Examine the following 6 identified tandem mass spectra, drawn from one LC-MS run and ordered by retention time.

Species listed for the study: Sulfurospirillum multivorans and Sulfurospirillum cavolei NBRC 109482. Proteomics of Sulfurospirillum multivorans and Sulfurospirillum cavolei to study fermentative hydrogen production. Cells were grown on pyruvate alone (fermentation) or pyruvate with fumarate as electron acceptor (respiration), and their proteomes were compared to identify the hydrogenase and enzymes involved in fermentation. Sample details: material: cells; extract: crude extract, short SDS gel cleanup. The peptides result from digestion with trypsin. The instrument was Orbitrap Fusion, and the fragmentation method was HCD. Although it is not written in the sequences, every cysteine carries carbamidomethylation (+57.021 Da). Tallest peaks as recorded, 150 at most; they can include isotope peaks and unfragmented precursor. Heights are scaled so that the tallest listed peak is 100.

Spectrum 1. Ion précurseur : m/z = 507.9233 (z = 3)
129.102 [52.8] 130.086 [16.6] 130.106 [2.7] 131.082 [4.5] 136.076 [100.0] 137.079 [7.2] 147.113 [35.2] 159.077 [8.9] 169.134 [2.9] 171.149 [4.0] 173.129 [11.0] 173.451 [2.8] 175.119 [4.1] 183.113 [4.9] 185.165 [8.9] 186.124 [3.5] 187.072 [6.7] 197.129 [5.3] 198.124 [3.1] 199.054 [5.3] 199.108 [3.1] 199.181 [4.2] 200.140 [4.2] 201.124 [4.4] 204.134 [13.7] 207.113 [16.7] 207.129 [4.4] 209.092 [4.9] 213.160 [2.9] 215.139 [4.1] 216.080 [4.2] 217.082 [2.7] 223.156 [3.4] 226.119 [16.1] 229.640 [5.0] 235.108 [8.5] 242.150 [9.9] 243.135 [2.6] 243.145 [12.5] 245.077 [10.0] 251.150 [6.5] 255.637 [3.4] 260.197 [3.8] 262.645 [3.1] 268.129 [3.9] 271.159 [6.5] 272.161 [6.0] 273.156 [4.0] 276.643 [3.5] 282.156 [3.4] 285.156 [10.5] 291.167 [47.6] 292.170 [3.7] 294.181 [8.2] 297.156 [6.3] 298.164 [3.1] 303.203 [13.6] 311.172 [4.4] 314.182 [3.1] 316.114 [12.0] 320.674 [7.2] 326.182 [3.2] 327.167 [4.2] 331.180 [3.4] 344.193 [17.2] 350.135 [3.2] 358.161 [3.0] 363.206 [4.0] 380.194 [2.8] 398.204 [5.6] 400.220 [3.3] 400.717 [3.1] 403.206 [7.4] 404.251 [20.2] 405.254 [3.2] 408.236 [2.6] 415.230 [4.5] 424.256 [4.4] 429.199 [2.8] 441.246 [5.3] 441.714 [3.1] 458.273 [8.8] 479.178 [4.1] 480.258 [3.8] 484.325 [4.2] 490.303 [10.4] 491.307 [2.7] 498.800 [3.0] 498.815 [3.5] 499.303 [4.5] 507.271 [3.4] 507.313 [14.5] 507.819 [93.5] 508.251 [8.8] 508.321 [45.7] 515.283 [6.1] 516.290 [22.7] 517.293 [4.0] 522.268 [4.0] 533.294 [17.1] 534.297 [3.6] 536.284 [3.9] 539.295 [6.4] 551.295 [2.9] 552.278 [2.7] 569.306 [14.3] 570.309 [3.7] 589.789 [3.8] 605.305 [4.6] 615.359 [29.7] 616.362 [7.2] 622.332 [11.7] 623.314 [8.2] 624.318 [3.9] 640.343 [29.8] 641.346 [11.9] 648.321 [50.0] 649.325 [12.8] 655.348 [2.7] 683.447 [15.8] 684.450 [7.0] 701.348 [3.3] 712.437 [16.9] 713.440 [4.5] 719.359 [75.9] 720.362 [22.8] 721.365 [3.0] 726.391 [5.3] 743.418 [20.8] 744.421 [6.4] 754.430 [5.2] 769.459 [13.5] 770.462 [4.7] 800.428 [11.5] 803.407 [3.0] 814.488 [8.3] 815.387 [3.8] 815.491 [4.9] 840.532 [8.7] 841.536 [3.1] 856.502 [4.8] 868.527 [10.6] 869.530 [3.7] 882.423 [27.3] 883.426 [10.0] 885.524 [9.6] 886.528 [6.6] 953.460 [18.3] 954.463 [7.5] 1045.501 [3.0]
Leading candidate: NKTPQAYADEISGK
Reliability: high, 99%
Modifications: none | Calculated monoisotopic mass: 1520.7471 Da
Annotated peaks: 147.113 (y1); 204.134 (y2); 291.167 (y3); 404.251 (y4); 533.294 (y5); 648.321 (y6); 719.359 (y7); 882.423 (y8); 441.714 (y8++); 953.460 (y9); 589.789 (y11++); 243.145 (b2); 344.193 (b3); 441.246 (b4); 569.306 (b5); 285.156 (b5++); 640.343 (b6); 320.674 (b6++); 803.407 (b7); 129.102 (y1-H2O); 130.086 (y1-NH3); 186.124 (y2-H2O); 273.156 (y3-H2O); 515.283 (y5-H2O); 701.348 (y7-H2O); 226.119 (b2-NH3); 326.182 (b3-H2O); 327.167 (b3-NH3); 551.295 (b5-H2O); 552.278 (b5-NH3); 276.643 (b5-NH3++); 622.332 (b6-H2O); 623.314 (b6-NH3); 173.129 (int(IS-CO)); 183.113 (int(IS-H2O)); 187.072 (int(AD)); 199.108 (int(TP)); 201.124 (int(IS)); 207.113 (int(AY-CO)); 215.139 (int(EI-CO)); 217.082 (int(DE-CO)); 235.108 (int(AY)); 243.135 (int(EI)); 245.077 (int(DE)); 297.156 (int(PQA)); 316.114 (int(ADE)); 350.135 (int(YAD)); 358.161 (int(DEI)); 398.204 (int(TPQA)); 429.199 (int(ADEI)); 479.178 (int(YADE)); 136.076 (imm(Y)); 130.106 (y1-H2O 13C); 137.079 (imm(Y) 13C); 292.170 (y3 13C); 405.254 (y4 13C); 534.297 (y5 13C); 570.309 (b5 13C); 624.318 (b6-NH3 13C); 641.346 (b6 13C); 649.325 (y6 13C); 720.362 (y7 13C); 721.365 (y7 13C2); 883.426 (y8 13C); 954.463 (y9 13C)
Further peaks fit a co-eluting peptide: SALQVINNR (2+, m/z 507.79): 159.077 (b2); 175.119 (y1); 272.161 (b3); 400.220 (b4); 403.206 (y3); 516.290 (y4); 615.359 (y5); 743.418 (y6); 856.502 (y7)

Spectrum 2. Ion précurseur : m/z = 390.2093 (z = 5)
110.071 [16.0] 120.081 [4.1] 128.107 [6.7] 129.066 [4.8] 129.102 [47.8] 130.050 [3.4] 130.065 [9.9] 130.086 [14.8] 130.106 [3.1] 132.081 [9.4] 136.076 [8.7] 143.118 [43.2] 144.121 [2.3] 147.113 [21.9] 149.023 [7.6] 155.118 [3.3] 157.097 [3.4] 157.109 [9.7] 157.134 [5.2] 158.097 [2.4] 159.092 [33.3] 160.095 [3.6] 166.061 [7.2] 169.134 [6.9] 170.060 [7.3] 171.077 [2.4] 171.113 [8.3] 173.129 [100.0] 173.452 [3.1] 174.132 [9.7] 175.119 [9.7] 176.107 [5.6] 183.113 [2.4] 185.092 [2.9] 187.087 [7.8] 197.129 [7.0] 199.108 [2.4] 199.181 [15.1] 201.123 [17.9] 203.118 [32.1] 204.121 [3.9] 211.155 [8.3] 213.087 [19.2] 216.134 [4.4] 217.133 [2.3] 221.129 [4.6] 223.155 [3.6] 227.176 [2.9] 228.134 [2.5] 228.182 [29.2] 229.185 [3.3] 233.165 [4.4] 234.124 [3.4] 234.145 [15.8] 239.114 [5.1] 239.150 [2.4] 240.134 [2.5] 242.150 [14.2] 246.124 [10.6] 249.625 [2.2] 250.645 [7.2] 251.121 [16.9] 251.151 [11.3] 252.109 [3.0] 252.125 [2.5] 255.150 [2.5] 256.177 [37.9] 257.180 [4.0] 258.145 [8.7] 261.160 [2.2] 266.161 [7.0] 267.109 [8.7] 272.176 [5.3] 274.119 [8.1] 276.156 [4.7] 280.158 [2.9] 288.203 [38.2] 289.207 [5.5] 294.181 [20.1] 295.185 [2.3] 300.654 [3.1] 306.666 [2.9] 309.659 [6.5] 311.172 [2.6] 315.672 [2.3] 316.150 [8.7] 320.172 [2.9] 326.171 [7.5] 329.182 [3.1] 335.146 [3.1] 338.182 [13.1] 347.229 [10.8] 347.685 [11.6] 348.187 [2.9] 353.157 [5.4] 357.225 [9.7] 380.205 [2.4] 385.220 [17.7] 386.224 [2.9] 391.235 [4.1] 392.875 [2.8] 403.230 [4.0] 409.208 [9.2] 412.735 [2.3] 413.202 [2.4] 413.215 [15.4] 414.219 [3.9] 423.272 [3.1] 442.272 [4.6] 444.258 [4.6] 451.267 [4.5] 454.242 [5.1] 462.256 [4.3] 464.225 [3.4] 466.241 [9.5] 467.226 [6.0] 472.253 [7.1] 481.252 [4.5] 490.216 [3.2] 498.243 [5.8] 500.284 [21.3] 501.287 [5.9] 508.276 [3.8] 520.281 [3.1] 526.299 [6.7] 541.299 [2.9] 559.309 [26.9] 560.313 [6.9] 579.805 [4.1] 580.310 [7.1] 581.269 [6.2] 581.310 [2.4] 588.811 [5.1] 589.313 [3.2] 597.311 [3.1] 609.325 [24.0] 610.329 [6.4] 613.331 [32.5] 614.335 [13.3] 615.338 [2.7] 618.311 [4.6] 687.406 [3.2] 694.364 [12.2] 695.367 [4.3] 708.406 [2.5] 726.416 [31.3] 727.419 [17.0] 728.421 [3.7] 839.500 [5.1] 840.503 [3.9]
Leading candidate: RVESWIHTNHKPDISK
Reliability: high, 99%
Modifications: none | Calculated monoisotopic mass: 1946.0122 Da | Organism: Sulfurospirillum multivorans
Annotated peaks: 147.113 (y1); 234.145 (y2); 347.229 (y3); 462.256 (y4); 559.309 (y5); 280.158 (y5++); 687.406 (y6); 412.735 (y7++); 520.281 (y9++); 588.811 (y10++); 392.875 (y10+++); 256.177 (b2); 385.220 (b3); 472.253 (b4); 129.102 (y1-H2O); 130.086 (y1-NH3); 216.134 (y2-H2O); 541.299 (y5-H2O); 579.805 (y10-H2O++); 239.150 (b2-NH3); 120.081 (b2-NH3++); 454.242 (b4-H2O); 228.182 (a2); 357.225 (a3); 444.258 (a4); 316.150 (int(VES)); 326.171 (int(PDI)); 335.146 (int(HTN-H2O)); 353.157 (int(HTN)); 380.205 (int(NHK)); 413.202 (int(PDIS)); 466.241 (int(IHTN)); 481.252 (int(TNHK)); 490.216 (int(HTNH)); 110.071 (imm(H)); 159.092 (imm(W)); 160.095 (imm(W) 13C); 229.185 (a2 13C); 257.180 (b2 13C); 386.224 (b3 13C); 560.313 (y5 13C); 589.313 (y10++ 13C)
Further peaks fit a co-eluting peptide: TVGAILSLHEK (3+, m/z 389.90): 201.123 (b2); 258.145 (b3); 276.156 (y2); 329.182 (b4); 413.215 (y3); 526.299 (y4); 613.331 (y5); 726.416 (y6); 839.500 (y7)

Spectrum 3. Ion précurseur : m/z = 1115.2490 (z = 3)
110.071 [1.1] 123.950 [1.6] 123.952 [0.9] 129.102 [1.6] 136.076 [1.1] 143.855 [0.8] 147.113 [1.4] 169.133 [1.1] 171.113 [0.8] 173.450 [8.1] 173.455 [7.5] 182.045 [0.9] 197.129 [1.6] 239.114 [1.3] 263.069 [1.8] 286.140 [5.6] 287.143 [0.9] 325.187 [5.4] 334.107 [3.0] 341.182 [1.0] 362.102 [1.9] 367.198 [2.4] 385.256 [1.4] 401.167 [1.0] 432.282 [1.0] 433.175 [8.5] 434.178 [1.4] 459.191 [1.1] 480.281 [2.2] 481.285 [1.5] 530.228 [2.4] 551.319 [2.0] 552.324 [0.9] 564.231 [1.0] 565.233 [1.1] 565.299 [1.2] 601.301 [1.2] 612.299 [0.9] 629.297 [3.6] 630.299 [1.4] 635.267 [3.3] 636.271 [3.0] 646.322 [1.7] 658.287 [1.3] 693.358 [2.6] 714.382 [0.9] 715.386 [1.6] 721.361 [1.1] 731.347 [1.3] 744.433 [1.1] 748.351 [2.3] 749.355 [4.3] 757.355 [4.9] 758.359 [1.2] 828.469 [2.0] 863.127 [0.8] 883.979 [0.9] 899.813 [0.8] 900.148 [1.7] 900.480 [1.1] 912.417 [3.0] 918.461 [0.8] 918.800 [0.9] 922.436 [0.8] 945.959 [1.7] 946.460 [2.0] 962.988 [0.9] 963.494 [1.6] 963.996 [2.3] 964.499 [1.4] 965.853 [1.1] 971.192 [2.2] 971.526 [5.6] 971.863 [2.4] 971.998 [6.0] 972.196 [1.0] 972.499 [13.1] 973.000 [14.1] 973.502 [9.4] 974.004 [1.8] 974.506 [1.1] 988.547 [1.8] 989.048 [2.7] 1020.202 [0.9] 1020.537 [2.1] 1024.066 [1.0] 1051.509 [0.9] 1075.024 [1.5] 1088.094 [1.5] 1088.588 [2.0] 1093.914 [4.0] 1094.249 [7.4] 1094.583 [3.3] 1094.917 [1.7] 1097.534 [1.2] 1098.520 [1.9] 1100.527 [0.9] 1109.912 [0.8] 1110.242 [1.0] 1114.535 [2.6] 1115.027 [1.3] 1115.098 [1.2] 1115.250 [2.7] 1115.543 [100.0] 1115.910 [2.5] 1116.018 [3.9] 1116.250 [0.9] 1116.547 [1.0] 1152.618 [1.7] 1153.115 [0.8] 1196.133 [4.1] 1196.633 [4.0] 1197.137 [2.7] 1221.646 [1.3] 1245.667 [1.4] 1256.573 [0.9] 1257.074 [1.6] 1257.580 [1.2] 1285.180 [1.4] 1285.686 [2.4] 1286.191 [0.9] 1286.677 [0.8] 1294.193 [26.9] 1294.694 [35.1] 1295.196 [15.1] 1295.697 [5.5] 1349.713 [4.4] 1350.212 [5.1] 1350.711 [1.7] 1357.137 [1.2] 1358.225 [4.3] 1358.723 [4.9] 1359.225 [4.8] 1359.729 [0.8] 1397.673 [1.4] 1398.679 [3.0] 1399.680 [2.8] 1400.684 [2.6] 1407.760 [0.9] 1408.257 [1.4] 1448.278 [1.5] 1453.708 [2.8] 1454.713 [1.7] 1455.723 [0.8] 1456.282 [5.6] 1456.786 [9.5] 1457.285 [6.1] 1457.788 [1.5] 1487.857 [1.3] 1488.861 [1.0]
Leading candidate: VADM[Oxidation]PVQPVSEQAPIYDRPTKEPAYLATIK
Reliability: high, 99%
Modifications: oxidation on M4 | Calculated monoisotopic mass: 3342.7170 Da | Organism: Sulfurospirillum multivorans
Annotated peaks: 147.113 (y1); 432.282 (y4); 1487.857 (y13); 744.433 (y13++); 988.547 (y17++); 1024.066 (y18++); 1088.094 (y19++); 1152.618 (y20++); 1196.133 (y21++); 1245.667 (y22++); 1294.193 (y23++); 1358.225 (y24++); 1407.760 (y25++); 1456.282 (y26++); 1020.202 (y27+++); 171.113 (b2); 286.140 (b3); 433.175 (b4); 530.228 (b5); 629.297 (b6); 757.355 (b7); 129.102 (y1-H2O); 1285.180 (y23-H2O++); 1349.713 (y24-NH3++); 565.299 (b6-CH4SO); 693.358 (b7-CH4SO); 1097.534 (b20-NH3++); 601.301 (a6); 1093.914 (prec-CH4SO+++); 1115.250 (prec+++); 325.187 (int(PVQ)); 334.107 (int(ADM[Oxidation])); 459.191 (int(DM[Oxidation]PV)); 612.299 (int(PVSEQA)); 136.076 (imm(Y)); 287.143 (b3 13C); 434.178 (b4 13C); 630.299 (b6 13C); 758.359 (b7 13C); 989.048 (y17++ 13C); 1020.537 (y27+++ 13C); 1088.588 (y19++ 13C); 1094.249 (prec-CH4SO+++ 13C); 1094.583 (prec-CH4SO+++ 13C2); 1094.917 (prec-CH4SO+++ 13C3); 1153.115 (y20++ 13C); 1196.633 (y21++ 13C); 1197.137 (y21++ 13C2); 1285.686 (y23-H2O++ 13C); 1286.191 (y23-H2O++ 13C2); 1294.694 (y23++ 13C); 1295.196 (y23++ 13C2); 1295.697 (y23++ 13C3); 1350.212 (y24-NH3++ 13C); 1350.711 (y24-NH3++ 13C2); 1358.723 (y24++ 13C); 1359.225 (y24++ 13C2); 1359.729 (y24++ 13C3); 1408.257 (y25++ 13C); 1456.786 (y26++ 13C); 1457.285 (y26++ 13C2); 1457.788 (y26++ 13C3); 1488.861 (y13 13C)

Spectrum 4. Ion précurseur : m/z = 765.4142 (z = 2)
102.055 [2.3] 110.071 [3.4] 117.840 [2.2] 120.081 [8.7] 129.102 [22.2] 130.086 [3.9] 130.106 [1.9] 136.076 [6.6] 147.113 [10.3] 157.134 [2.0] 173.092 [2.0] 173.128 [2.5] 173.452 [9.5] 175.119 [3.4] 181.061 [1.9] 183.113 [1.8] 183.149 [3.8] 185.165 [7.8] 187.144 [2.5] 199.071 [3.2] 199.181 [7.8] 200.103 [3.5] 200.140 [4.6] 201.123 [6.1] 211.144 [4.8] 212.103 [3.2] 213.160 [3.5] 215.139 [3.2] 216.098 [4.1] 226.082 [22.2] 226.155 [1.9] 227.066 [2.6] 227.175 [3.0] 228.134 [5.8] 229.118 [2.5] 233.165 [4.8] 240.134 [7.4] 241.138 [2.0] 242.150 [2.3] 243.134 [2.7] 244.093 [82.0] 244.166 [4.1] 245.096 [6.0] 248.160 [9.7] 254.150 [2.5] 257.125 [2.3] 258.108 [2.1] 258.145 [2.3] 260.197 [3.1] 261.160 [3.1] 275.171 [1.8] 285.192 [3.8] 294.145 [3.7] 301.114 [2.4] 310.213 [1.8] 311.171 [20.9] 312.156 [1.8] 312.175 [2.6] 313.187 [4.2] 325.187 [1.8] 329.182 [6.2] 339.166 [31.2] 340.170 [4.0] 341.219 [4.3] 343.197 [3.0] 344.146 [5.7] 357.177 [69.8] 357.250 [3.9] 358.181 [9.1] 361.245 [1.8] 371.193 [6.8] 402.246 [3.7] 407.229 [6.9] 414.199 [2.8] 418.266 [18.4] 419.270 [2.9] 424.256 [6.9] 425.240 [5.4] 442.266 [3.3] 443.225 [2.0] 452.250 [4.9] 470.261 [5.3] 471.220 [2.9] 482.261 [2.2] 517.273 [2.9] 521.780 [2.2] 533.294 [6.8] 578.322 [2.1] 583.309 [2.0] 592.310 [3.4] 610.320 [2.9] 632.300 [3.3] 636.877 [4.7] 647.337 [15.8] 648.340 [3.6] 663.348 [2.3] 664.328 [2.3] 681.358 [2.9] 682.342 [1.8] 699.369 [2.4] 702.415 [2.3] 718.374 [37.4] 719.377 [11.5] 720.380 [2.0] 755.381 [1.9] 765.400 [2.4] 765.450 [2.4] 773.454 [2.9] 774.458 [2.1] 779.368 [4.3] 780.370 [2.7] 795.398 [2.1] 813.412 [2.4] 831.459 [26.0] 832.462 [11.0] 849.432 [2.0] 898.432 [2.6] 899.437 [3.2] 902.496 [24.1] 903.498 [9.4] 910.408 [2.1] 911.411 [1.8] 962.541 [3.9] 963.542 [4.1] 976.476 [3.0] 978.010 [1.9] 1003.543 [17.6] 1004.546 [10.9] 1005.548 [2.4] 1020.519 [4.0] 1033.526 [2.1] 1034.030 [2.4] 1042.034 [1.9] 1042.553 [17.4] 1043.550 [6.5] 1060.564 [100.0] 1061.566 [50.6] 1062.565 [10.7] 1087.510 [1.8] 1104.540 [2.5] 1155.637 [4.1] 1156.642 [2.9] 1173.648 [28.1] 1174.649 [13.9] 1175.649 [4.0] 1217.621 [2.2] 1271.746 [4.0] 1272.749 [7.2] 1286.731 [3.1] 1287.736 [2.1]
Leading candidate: ENLIGTAIANDGITK
Reliability: high, 99%
Modifications: none | Calculated monoisotopic mass: 1528.8097 Da | Organism: Sulfurospirillum multivorans
Annotated peaks: 147.113 (y1); 248.160 (y2); 361.245 (y3); 418.266 (y4); 533.294 (y5); 647.337 (y6); 718.374 (y7); 831.459 (y8); 902.496 (y9); 1003.543 (y10); 1060.564 (y11); 1173.648 (y12); 1286.731 (y13); 244.093 (b2); 357.177 (b3); 470.261 (b4); 699.369 (b7); 129.102 (y1-H2O); 130.086 (y1-NH3); 407.229 (y8-H2O++); 1042.553 (y11-H2O); 521.780 (y11-H2O++); 1155.637 (y12-H2O); 578.322 (y12-H2O++); 226.082 (b2-H2O); 227.066 (b2-NH3); 339.166 (b3-H2O); 452.250 (b4-H2O); 610.320 (b6-H2O); 681.358 (b7-H2O); 682.342 (b7-NH3); 102.055 (a1); 216.098 (a2); 329.182 (a3); 442.266 (a4); 173.092 (int(TA)); 187.144 (int(IT-CO)); 199.181 (int(LI-CO)); 200.140 (int(NL-CO)); 215.139 (int(IT)); 227.175 (int(LI)); 228.134 (int(NL)); 301.114 (int(AND)); 341.219 (int(NLI)); 343.197 (int(IGTA)); 414.199 (int(IAND)); 130.106 (y1-H2O 13C); 245.096 (b2 13C); 340.170 (b3-H2O 13C); 358.181 (b3 13C); 419.270 (y4 13C); 648.340 (y6 13C); 719.377 (y7 13C); 720.380 (y7 13C2); 832.462 (y8 13C); 903.498 (y9 13C); 1004.546 (y10 13C); 1005.548 (y10 13C2); 1043.550 (y11-H2O 13C); 1061.566 (y11 13C); 1062.565 (y11 13C2); 1156.642 (y12-H2O 13C); 1174.649 (y12 13C); 1175.649 (y12 13C2); 1287.736 (y13 13C)

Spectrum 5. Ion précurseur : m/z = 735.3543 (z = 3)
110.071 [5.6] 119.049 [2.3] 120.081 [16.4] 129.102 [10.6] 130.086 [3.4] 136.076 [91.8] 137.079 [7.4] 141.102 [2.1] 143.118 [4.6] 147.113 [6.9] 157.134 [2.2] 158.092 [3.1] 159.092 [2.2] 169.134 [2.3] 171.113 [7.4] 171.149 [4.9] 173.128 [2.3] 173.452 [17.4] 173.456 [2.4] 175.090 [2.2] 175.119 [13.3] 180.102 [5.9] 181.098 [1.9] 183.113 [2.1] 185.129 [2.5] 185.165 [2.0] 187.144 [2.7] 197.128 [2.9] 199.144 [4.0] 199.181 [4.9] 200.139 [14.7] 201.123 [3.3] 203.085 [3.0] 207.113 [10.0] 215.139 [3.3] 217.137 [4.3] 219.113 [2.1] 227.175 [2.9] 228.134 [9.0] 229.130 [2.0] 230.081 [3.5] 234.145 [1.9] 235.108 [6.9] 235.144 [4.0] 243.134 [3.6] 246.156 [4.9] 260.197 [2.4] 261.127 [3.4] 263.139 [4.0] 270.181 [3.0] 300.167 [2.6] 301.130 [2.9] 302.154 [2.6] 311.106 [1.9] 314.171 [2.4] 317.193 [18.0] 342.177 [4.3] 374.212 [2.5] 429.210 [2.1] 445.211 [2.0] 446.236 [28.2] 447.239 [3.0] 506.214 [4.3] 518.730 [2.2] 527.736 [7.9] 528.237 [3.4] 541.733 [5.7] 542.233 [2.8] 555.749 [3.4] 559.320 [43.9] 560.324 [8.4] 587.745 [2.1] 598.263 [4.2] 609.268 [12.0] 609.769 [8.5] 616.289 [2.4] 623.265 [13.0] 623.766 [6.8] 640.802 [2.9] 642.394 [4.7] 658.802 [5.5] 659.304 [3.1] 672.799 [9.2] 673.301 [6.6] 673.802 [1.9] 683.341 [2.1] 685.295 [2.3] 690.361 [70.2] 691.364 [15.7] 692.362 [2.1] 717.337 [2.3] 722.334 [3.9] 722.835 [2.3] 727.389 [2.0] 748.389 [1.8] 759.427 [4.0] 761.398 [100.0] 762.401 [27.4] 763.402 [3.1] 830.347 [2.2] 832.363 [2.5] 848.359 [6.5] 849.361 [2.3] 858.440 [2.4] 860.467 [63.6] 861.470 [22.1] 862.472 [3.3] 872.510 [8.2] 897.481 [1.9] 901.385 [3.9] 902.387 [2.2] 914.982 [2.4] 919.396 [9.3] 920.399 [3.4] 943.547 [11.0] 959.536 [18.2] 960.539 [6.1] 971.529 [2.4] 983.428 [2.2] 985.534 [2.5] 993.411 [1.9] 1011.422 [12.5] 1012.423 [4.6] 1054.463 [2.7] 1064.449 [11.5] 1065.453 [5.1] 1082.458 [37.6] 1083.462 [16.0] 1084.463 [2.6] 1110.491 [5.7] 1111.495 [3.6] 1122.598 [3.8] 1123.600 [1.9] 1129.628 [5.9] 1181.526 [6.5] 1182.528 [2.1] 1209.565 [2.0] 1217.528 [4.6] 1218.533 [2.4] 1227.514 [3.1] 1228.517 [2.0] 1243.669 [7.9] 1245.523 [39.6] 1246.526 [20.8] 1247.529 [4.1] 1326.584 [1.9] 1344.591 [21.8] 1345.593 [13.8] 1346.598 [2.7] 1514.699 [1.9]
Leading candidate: YAPFHTDSYYVVAMIEAAR
Reliability: high, 99%
Modifications: none | Calculated monoisotopic mass: 2203.0408 Da | Organism: Sulfurospirillum multivorans
Annotated peaks: 175.119 (y1); 246.156 (y2); 317.193 (y3); 446.236 (y4); 559.320 (y5); 690.361 (y6); 761.398 (y7); 860.467 (y8); 959.536 (y9); 1122.598 (y10); 235.108 (b2); 616.289 (b5); 717.337 (b6); 832.363 (b7); 919.396 (b8); 1082.458 (b9); 541.733 (b9++); 1245.523 (b10); 623.265 (b10++); 1344.591 (b11); 672.799 (b11++); 722.334 (b12++); 1514.699 (b13); 158.092 (y1-NH3); 229.130 (y2-NH3); 300.167 (y3-NH3); 429.210 (y4-NH3); 901.385 (b8-H2O); 1064.449 (b9-H2O); 1227.514 (b10-H2O); 1326.584 (b11-H2O); 207.113 (a2); 1054.463 (a9); 1217.528 (a10); 143.118 (int(VA-CO)); 171.113 (int(VA)); 171.149 (int(VV-CO)); 175.090 (int(AM-CO)); 199.144 (int(VV)); 203.085 (int(AM)); 215.139 (int(IE-CO)); 235.144 (int(YV-CO)); 243.134 (int(IE)); 263.139 (int(YV)); 270.181 (int(VVA)); 302.154 (int(VAM)); 314.171 (int(IEA)); 445.211 (int(AMIE)); 598.263 (int(PFHTD)); 685.295 (int(PFHTDS)); 110.071 (imm(H)); 120.081 (imm(F)); 136.076 (imm(Y)); 137.079 (imm(Y) 13C); 447.239 (y4 13C); 542.233 (b9++ 13C); 560.324 (y5 13C); 623.766 (b10++ 13C); 673.301 (b11++ 13C); 673.802 (b11++ 13C2); 691.364 (y6 13C); 692.362 (y6 13C2); 722.835 (b12++ 13C); 762.401 (y7 13C); 763.402 (y7 13C2); 861.470 (y8 13C); 862.472 (y8 13C2); 902.387 (b8-H2O 13C); 920.399 (b8 13C); 960.539 (y9 13C); 1065.453 (b9-H2O 13C); 1083.462 (b9 13C); 1084.463 (b9 13C2); 1123.600 (y10 13C); 1218.533 (a10 13C); 1228.517 (b10-H2O 13C); 1246.526 (b10 13C); 1247.529 (b10 13C2); 1345.593 (b11 13C); 1346.598 (b11 13C2)

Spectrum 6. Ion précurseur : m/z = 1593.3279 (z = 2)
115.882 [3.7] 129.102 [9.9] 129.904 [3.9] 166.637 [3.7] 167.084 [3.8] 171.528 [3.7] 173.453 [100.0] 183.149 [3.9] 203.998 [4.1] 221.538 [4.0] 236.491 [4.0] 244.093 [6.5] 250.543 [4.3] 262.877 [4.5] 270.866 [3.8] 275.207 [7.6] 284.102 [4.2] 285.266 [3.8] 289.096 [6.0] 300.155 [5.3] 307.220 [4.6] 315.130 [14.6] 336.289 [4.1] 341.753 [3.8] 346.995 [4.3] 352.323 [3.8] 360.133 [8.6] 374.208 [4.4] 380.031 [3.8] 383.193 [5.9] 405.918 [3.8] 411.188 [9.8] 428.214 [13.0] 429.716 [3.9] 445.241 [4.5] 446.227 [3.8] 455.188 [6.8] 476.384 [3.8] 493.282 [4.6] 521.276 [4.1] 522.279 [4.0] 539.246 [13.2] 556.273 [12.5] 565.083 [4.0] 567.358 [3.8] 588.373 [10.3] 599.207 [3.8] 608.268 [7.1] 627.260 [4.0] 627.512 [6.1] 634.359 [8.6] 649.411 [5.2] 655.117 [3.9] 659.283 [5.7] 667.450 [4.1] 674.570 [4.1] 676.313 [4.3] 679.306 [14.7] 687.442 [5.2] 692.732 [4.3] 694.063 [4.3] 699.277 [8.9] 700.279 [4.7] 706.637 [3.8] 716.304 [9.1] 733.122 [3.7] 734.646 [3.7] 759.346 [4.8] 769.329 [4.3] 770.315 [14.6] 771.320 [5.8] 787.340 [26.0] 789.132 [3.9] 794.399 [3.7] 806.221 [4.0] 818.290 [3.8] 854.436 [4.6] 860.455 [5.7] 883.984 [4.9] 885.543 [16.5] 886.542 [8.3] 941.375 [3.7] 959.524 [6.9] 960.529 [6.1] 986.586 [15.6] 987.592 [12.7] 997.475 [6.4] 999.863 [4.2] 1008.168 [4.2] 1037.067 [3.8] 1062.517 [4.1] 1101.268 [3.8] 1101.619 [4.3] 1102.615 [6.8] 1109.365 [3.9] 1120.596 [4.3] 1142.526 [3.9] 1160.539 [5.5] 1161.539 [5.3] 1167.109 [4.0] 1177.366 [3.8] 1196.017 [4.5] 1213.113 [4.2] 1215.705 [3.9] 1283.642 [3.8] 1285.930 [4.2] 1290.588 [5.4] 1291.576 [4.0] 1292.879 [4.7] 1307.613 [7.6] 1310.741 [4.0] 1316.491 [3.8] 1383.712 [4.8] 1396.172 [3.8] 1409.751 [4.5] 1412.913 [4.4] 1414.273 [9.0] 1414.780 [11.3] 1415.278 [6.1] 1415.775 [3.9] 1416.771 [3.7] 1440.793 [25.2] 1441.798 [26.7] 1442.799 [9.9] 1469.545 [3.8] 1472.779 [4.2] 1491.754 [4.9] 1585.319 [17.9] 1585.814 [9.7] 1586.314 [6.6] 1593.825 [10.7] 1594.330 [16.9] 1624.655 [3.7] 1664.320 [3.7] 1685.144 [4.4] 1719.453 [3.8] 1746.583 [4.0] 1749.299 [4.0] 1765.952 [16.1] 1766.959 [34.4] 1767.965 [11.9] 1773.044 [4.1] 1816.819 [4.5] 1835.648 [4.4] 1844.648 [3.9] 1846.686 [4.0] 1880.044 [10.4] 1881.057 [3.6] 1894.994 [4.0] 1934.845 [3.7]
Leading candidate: QDALQCAPLYFLPEVPELDTPTVAEIKK
Reliability: high, 98%
Modifications: only the fixed ones | Calculated monoisotopic mass: 3184.6366 Da | Organism: Sulfurospirillum multivorans
Annotated peaks: 275.207 (y2); 588.373 (y5); 687.442 (y6); 885.543 (y8); 986.586 (y9); 1101.619 (y10); 1440.793 (y13); 1765.952 (y16); 244.093 (b2); 315.130 (b3); 428.214 (b4); 556.273 (b5); 716.304 (b6); 787.340 (b7); 997.475 (b9); 1160.539 (b10); 1307.613 (b11); 129.102 (y1-H2O); 411.188 (b4-NH3); 539.246 (b5-NH3); 699.277 (b6-NH3); 769.329 (b7-H2O); 770.315 (b7-NH3); 1142.526 (b10-H2O); 1290.588 (b11-NH3); 759.346 (a7); 300.155 (int(DAL)); 360.133 (int(QCA)); 374.208 (int(PLY)); 445.241 (int(APLY)); 521.276 (int(PLYF)); 634.359 (int(PLYFL)); 700.279 (b6-NH3 13C); 771.320 (b7-NH3 13C); 886.542 (y8 13C); 987.592 (y9 13C); 1161.539 (b10 13C); 1441.798 (y13 13C); 1442.799 (y13 13C2)